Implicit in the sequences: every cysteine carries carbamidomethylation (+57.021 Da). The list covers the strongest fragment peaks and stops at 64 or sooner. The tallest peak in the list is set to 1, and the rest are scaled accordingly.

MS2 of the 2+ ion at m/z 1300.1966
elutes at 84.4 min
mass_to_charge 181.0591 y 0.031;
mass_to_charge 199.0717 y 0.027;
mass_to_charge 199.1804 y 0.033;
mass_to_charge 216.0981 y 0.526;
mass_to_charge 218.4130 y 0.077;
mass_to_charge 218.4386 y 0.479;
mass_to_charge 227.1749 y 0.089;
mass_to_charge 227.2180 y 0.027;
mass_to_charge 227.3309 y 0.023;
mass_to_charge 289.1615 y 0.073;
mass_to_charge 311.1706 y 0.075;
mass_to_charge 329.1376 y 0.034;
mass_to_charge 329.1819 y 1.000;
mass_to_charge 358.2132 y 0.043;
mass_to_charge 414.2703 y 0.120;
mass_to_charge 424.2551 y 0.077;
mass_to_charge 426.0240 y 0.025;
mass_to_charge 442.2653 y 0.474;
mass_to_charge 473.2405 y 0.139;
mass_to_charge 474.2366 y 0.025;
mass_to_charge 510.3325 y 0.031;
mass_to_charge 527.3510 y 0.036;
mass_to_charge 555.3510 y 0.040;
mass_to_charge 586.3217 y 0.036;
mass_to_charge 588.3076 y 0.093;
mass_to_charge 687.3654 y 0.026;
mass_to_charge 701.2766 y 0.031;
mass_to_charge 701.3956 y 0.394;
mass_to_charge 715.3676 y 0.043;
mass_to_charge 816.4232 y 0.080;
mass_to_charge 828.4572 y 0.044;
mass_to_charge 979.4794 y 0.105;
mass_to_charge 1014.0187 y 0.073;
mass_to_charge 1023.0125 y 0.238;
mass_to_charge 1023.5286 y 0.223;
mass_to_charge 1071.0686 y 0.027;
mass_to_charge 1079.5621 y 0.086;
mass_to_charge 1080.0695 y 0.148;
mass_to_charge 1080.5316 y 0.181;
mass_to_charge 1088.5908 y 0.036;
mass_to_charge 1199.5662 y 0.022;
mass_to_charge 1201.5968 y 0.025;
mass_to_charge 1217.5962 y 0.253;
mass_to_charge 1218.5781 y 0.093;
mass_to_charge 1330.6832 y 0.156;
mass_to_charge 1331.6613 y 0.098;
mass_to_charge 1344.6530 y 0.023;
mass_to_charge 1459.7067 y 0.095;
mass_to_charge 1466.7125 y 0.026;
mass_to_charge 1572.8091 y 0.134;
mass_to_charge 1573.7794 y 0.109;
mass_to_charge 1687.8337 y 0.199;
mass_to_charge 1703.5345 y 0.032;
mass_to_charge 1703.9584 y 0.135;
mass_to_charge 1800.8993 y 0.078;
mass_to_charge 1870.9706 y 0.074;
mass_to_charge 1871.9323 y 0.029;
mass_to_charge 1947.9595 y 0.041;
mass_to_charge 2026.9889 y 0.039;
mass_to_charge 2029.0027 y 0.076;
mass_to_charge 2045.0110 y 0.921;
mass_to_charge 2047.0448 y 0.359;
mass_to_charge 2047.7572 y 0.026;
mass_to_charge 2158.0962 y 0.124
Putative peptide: SQLILPFLDIELHTYDLGIENR
Reliability: 99%
Alternative assignments: none
Elemental formula: C119H187N29O36 | Calculated monoisotopic mass: 2598.3694 Da | Error: +3.6 ppm | Matched intensity: 74% | Bond coverage: 17 of 21 | Observed mass: 2598.379 Da
Interpreted peaks:
- b3, 329.1819
- y17, 2045.0110
- b2, 216.0981
- b4, 442.2653
- y6, 701.3956
- y10, 1217.5962
- y17++, 1023.0125
- y14, 1687.8337
- y9, 1080.5316
- y11, 1330.6832
- y18++ isotope, 1080.0695
- internal PFLD, 473.2405
- y13, 1572.8091
- y18, 2158.0962
- a4, 414.2703
- y8, 979.4794
- y12, 1459.7067
- y5, 588.3076
- internal LI, 227.1749
- y18++, 1079.5621
- y7, 816.4232
- y15, 1800.8993
- b4-H2O, 424.2551
- b3-H2O, 311.1706
- y17-H2O++, 1014.0187
- y2, 289.1615
- internal LPF, 358.2132
- internal PFLDIE, 715.3676
- y16, 1947.9595
- b5, 555.3510
- y17-H2O, 2026.9889
- a5, 527.3510
- internal PFLDI, 586.3217
- internal LI-CO, 199.1804
- y18-NH3++, 1071.0686
- b2-NH3, 199.0717
- y10-H2O, 1199.5662

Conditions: Taxon: Drosophila melanogaster. Sample details: material: flight muscle. The digest was prepared with trypsin. Instrument: Q Exactive HF; fragmentation: HCD.